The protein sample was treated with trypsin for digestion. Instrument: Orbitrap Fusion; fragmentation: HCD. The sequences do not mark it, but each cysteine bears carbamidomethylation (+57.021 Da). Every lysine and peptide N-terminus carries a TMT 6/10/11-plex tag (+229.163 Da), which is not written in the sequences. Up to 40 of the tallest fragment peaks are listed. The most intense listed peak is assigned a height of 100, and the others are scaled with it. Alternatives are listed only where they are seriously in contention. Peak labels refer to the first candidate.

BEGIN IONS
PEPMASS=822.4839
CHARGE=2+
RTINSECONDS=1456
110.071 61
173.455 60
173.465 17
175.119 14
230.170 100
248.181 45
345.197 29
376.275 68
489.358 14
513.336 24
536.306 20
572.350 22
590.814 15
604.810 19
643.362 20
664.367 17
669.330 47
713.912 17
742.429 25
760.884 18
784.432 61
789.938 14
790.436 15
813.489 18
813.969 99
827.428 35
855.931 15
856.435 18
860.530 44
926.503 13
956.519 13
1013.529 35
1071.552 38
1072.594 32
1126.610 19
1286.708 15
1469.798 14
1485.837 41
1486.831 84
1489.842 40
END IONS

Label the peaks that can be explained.
y1 at 376.275 | y2 at 489.358 | y5 at 860.530 | b2 at 572.350 | b4 at 784.432 | precursor-NH3++ at 813.969 | tag ion at 230.170

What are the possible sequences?
WRPDEEILK - 0.99

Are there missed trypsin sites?
No, none.

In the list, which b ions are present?
b2 and b4.

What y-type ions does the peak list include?
y1, y2 and y5.

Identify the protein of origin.
RNA-binding protein RO60 (RO60, P10155), residues 343 to 351.